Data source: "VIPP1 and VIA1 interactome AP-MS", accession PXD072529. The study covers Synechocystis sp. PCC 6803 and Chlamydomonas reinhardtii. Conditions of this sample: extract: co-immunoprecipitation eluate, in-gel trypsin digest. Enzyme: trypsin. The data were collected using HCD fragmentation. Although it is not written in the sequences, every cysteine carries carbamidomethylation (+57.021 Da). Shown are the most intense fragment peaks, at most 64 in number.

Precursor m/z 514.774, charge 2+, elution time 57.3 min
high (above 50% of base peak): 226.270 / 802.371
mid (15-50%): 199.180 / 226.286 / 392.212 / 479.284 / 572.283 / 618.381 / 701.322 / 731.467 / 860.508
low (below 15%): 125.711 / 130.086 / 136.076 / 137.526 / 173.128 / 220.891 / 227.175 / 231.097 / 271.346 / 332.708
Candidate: LLTEYYAR
Probability correct: 0.90
Other contenders: nothing close
Calculated mass: 1027.5338 Da | Matched intensity: 36% | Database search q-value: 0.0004 | Residues the ladder does not order: Y5-R8
Labelled peaks: imm. Y (136.08), a2 (199.18), b2 (227.18), y4 (572.28), y5 (701.32), y6 (802.37)